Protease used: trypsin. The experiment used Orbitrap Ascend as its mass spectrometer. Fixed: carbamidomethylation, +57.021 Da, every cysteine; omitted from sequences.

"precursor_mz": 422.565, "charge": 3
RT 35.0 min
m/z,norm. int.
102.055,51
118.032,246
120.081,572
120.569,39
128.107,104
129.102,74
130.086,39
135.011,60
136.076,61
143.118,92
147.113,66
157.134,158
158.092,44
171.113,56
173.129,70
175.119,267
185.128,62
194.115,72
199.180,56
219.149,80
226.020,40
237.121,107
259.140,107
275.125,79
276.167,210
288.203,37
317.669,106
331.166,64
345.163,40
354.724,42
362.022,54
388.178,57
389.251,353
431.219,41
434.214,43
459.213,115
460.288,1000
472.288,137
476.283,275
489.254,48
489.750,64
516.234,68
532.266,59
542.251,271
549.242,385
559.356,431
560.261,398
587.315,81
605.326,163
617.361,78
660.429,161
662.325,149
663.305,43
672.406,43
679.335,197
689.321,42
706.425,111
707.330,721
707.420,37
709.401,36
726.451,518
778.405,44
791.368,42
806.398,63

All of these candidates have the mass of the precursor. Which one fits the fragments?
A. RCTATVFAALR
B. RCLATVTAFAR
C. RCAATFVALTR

Pick C, RCAATFVALTR.

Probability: 99%
Fragment assignments: y4 (460.288) | b6 (707.330) | Imm-F (120.081) | y5 (559.356) | b5 (560.261) | y3 (389.251) | b5-H2O (542.251) | y1 (175.119) | y2 (276.167) | a6 (679.335) | internal AL-CO (157.134) | b4 (459.213) | y6 (706.425) | y2-NH3 (259.140) | internal VA-CO (143.118) | b7 (806.398) | internal AL (185.128) | a5 (532.266) | b3 (388.178) | internal VA (171.113) | a7 (778.405) | y1-NH3 (158.092) | b6-H2O (689.321) | a4 (431.219) | b6-H2O^2 (345.163)
Probably co-isolated: YRNDLESLTR (3+, m/z 422.89): b3 (434.214) | y4 (476.283) | b4 (549.242) | y5 (605.326) | b5 (662.325) | b6 (791.368)